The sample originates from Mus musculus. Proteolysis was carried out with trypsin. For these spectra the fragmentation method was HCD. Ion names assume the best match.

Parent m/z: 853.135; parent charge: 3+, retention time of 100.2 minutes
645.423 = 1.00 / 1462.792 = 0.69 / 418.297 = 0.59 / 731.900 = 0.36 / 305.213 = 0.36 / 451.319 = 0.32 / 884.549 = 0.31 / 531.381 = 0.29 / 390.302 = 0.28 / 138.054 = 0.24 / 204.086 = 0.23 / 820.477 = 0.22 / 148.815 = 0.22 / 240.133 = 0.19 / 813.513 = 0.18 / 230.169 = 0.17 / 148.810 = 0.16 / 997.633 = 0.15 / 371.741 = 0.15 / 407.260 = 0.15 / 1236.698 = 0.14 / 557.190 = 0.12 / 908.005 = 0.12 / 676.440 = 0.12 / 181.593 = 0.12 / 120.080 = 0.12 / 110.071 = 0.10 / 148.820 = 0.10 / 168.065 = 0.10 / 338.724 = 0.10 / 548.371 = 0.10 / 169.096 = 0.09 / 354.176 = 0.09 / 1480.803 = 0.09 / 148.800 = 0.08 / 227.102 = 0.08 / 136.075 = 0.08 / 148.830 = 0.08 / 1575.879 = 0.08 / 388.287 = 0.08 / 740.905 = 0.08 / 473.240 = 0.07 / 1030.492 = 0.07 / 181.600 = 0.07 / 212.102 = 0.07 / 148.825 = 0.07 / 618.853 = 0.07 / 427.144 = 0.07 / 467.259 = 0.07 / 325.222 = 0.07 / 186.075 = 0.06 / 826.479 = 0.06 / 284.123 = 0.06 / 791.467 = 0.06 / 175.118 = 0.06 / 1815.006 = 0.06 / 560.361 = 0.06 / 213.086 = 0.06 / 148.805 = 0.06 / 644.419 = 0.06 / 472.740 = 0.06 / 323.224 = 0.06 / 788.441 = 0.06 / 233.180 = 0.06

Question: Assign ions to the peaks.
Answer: 451.319 y1 +K(+304.21); 418.297 b1 +(+304.21)-I; 531.381 b2 +L; 645.423 b3 +N; 813.513 b5 +PA; 884.549 b6 +A; 997.633 b7 +I; 676.440 y3-H3PO4; 338.724 y3-H3PO4++; 791.467 y4-H3PO4; 1236.698 y8-H3PO4; 618.853 y8-H3PO4++; 1462.792 y10-H3PO4; 731.900 y10-H3PO4++; 1575.879 y11-H3PO4; 788.441 y11-H3PO4++; 1815.006 y14-H3PO4; 908.005 y14-H3PO4++; 390.302 a1; 820.477 prec-H3PO4+++; 169.096 internal PA; 212.102 internal NP; 227.102 internal PE; 240.133 internal PAA; 284.123 internal PEG; 354.176 internal NPAA; 120.080 immonium F; 305.213 whole tag

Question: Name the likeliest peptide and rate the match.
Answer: (+304.21)-ILNPAAIPEGQFIDS(+79.97)RK(+304.21)
Conf.: secure, 99%

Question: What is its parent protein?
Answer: Myosin-6 (Myh6, Q02566), residues 726 to 742 (shared; other genes: 1).

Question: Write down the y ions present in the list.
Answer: y1.